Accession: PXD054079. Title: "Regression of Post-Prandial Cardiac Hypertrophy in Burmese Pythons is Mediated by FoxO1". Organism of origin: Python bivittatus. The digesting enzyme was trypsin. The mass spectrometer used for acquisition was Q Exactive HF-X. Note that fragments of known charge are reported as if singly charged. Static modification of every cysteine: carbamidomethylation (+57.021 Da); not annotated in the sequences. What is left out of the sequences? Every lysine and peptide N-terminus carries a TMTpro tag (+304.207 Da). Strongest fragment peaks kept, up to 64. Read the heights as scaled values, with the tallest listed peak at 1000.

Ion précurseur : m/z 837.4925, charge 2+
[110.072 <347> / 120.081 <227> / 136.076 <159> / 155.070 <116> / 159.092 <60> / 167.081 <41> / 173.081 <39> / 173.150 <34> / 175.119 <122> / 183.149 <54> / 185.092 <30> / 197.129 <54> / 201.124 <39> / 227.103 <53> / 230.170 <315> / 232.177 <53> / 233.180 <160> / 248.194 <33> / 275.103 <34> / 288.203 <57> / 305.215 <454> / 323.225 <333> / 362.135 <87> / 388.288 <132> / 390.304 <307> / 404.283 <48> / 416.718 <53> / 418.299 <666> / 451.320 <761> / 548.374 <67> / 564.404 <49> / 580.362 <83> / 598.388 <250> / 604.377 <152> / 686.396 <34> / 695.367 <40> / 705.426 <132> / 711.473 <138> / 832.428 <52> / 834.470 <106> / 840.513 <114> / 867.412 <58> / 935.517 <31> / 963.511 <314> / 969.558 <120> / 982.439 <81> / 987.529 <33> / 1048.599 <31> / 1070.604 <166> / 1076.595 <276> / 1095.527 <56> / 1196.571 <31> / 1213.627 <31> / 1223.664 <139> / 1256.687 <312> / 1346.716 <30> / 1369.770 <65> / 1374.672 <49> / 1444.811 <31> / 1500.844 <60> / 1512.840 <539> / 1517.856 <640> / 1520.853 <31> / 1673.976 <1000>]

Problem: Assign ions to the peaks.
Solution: parent 1673.976 | y1 451.320 | b1 418.299 | tag ion 305.215 | b5 963.511 | y7 1256.687 | a1 390.304 | b6 1076.595 | y2 598.388 | F immonium 120.081 | y6 1070.604 | b2 604.377 | b7 1223.664 | y3 711.473 | b3 705.426 | y5 969.558 | y4 840.513 | b4 834.470 | W immonium 159.092 | a5 935.517 | a6 1048.599

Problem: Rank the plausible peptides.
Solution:
1. IWTEELFK (confidence 99%)

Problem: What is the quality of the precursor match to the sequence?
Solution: Calculated m/z 837.4915 implies an error of +1.1 ppm.

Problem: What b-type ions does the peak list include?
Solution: b1, b2, b3, b4, b5, b6 and b7.